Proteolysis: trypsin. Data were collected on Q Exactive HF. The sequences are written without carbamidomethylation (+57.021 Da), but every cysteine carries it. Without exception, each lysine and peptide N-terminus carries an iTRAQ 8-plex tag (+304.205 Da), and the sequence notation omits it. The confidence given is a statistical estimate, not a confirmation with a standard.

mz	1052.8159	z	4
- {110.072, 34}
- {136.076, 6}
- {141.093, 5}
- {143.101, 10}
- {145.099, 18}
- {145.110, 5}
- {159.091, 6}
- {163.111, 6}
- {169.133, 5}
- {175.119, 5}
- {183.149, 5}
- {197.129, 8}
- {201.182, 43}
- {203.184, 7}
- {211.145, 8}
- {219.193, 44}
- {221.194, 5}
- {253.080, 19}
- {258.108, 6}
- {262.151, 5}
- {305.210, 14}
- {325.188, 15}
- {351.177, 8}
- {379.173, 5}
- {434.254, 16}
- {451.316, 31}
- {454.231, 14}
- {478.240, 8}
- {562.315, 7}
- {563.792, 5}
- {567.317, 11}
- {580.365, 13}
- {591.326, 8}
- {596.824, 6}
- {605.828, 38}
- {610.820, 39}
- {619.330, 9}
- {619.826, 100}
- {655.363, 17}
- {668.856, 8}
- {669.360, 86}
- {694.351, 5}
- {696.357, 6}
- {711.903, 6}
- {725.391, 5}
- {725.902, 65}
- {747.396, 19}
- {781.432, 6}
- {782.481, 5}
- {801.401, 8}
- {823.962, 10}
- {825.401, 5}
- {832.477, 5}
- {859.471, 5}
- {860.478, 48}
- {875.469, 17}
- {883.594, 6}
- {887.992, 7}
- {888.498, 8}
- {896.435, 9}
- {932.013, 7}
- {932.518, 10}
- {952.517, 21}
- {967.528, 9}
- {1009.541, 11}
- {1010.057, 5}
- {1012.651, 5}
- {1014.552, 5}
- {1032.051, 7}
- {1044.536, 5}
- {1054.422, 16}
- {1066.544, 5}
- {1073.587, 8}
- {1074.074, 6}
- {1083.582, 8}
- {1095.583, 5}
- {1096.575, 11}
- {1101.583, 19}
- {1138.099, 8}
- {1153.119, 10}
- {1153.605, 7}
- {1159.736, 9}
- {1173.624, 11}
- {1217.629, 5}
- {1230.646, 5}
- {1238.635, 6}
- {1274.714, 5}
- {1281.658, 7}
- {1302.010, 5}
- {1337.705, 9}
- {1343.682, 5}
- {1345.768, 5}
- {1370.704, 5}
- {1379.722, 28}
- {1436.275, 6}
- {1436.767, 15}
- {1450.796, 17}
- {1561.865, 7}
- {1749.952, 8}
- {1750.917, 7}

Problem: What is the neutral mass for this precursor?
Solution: 4207.234 Da, i.e. (m/z − 1.00728) × 4.

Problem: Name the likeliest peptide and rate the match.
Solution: EQGQLPGSHVLPVQELEEALGMSEADFEKK (confident, 99%)

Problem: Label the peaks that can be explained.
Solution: 619.826 (b9^2), 669.360 (b10^2), 725.902 (b11^2), 860.478 (b5), 610.820 (b9-H2O^2), 110.072 (immonium H), 451.316 (y1), 1379.722 (y19^2), 952.517 (b15^2), 747.396 (b4), 1101.583 (b8), 1450.796 (b11), 875.469 (y10^2), 434.254 (b1), 325.188 (PVQ internal), 1436.767 (y20^2 iso1), 454.231 (PVQE internal), 580.365 (y4^2), 1173.624 (b19^2), 1096.575 (y14^2), 567.317 (PVQEL internal), 1153.119 (y15^2), 823.962 (b13^2), 932.518 (y11^2 iso1), 1337.705 (b10), 1159.736 (y4), 967.528 (y12^2), 619.330 (b3), 1749.952 (y10), 211.145 (LP internal), 1073.587 (b17^2), 591.326 (PGSHVL internal), 888.498 (b14^2 iso1), 1083.582 (b8-H2O), 1138.099 (b18^2), 197.129 (PV internal), 478.240 (PGSHV internal), 1032.051 (y13^2), 562.315 (b2), 932.013 (y11^2), 1281.658 (y17^2), 1561.865 (y8), 887.992 (b14^2), 1436.275 (y20^2), 781.432 (y8^2), 696.357 (PVQELE internal), 258.108 (QE internal), 1238.635 (b9), 169.133 (PV-CO internal), 1370.704 (y19-H2O^2), 1014.552 (b7), 1217.629 (y16^2), 379.173 (PGSH internal), 183.149 (LP-CO internal), 832.477 (a5), 1012.651 (y3)

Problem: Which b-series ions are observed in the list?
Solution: b1, b2, b3, b4, b5, b7, b8, b9, b10, b11, b13, b14, b15, b17, b18 and b19.

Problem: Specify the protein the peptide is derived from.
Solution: Rhodanese domain-containing protein (C7M84_003837, A0A3R7PND5), residues 59 to 88.

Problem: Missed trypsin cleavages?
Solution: 1 altogether: after K29.

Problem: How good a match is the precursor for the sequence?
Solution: Referenced to the computed m/z of 1052.8133, the error is +2.5 ppm.